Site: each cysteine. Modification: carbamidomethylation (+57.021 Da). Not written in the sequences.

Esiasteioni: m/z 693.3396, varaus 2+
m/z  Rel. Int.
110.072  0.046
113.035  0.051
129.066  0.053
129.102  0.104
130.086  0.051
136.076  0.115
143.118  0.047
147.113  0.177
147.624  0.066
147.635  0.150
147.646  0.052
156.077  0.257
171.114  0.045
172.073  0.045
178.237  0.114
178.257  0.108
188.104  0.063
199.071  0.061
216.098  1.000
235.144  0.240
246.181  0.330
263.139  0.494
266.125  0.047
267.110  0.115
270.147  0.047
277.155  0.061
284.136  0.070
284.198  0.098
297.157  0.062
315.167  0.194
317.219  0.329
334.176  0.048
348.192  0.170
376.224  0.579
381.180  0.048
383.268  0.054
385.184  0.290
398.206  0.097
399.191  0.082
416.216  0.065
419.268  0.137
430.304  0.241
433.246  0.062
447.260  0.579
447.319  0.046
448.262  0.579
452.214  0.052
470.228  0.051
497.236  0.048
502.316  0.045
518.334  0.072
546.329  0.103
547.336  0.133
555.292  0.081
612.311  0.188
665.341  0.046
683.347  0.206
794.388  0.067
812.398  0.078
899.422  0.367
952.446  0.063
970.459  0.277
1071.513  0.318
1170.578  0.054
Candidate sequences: {"TNVTASEAGGITQH": "99%"}
Modifications: none | Precursor error: +4.6 ppm | Explained intensity: 44% | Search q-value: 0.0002 | Cleavage: one end was not made by the enzyme
Fragment annotation: 156.077 y1; 284.136 y2; 385.184 y3; 555.292 y5; 612.311 y6; 683.347 y7; 812.398 y8; 899.422 y9; 970.459 y10; 1071.513 y11; 1170.578 y12; 216.098 b2; 315.167 b3; 416.216 b4; 266.125 y2-H2O; 267.110 y2-NH3; 665.341 y7-H2O; 794.388 y8-H2O; 952.446 y10-H2O; 199.071 b2-NH3; 297.157 b3-H2O; 398.206 b4-H2O; 399.191 b4-NH3; 470.228 b5-NH3; 188.104 a2; 129.066 int AG; 143.118 int GI-CO; 171.114 int GI; 110.072 imm H

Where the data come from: The analysed material came from Moorella thermoacetica ATCC 39073. Experimental condition: strain: ATCC 39073. The peptides result from digestion with trypsin. Fragment spectra were generated by HCD and measured on Orbitrap Fusion Lumos.